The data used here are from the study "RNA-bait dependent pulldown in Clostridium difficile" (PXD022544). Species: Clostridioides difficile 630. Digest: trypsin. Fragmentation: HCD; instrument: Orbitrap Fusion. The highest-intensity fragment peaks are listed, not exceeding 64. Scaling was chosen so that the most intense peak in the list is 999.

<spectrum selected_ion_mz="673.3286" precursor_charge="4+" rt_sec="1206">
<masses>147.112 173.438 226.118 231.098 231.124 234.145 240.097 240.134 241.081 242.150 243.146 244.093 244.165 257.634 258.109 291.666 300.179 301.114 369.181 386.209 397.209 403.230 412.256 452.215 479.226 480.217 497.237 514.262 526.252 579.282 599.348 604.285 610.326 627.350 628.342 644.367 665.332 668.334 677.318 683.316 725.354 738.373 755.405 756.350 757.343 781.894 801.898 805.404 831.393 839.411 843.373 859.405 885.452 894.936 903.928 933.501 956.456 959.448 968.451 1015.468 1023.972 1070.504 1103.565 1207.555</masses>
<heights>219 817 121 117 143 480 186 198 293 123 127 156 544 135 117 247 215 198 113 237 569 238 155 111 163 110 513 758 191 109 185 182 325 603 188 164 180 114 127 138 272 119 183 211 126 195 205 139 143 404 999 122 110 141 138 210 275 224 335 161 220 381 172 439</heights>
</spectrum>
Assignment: KEQQIQEEDLNKHNISETEYSK
Estimated confidence: near certain
PTMs: none
Error: +0.8 ppm
Explained intensity: 64%
Bonds covered: 18 of 21
Protein: GTP diphosphokinase (relA, Q183H8)
Protein positions: 559-580
Protein's organism: Clostridioides difficile
Assigned peaks: y1 = 147.112, internal ET = 231.098, y2 = 234.145, internal EQ-H2O = 240.097, b2-H2O = 240.134, internal QI = 242.150, internal NK = 243.146, b4^2 = 257.634, internal EQ = 258.109, b3-NH3 = 369.181, b3 = 386.209, y3 = 397.209, b4-NH3 = 497.237, b4 = 514.262, y4 = 526.252, a5 = 599.348, y10^2 = 604.285, b5-NH3 = 610.326, b5 = 627.350, y11^2 = 668.334, y12^2 = 725.354, b6-NH3 = 738.373, b6 = 755.405, y6 = 756.350, y13^2 = 781.894, b13-H2O^2 = 801.898, y14^2 = 839.411, y7 = 843.373, b14-NH3^2 = 859.405, y15-H2O^2 = 894.936, y15^2 = 903.928, y8 = 956.456, y16-H2O^2 = 959.448, y16^2 = 968.451, y9 = 1070.504, y10 = 1207.555